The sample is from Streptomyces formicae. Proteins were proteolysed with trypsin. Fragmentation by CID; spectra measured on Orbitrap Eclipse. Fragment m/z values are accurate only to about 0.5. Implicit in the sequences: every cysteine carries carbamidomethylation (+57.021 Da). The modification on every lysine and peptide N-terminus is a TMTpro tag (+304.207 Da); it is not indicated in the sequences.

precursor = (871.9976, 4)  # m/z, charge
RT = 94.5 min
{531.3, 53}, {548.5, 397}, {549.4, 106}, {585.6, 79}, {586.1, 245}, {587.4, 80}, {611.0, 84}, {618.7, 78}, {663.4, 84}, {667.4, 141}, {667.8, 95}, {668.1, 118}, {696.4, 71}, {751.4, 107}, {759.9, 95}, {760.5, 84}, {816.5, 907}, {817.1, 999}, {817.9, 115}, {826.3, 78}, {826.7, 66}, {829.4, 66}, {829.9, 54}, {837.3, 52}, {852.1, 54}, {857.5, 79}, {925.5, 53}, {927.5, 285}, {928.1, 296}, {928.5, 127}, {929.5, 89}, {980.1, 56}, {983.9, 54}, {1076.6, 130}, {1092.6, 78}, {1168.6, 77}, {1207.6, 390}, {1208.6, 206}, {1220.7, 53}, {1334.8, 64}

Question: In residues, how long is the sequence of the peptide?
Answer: The peptide has 24 residues.

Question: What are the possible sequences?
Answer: ILSTSGLDEIGQLVPGKNEVYDPK [99%]

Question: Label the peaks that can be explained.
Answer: y2 (548.5), y2 isotope (549.4), b9++ (611.0), y3 (663.4), b12++ (759.9), b13++ (816.5), y4 (826.7), y17+++ (837.3), y5 (925.5), y11++ (927.5), y14++ (1076.6), y7 (1168.6), b18-H2O++ or b18-NH3++ (1207.6), b9 (1220.7)

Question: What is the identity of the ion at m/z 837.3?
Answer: The peak at m/z 837.3 belongs to y17+++, i.e. the last 17 residues (DEIGQLVPGKNEVYDPK), charge 3+.

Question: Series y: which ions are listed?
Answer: y2, y3, y4, y5, y7, y11, y14 and y17.

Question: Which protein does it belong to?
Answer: Putative secreted protein (KY5_2989, A0A291Q938), residues 300 to 323.

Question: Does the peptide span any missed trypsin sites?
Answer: 1 (after K17).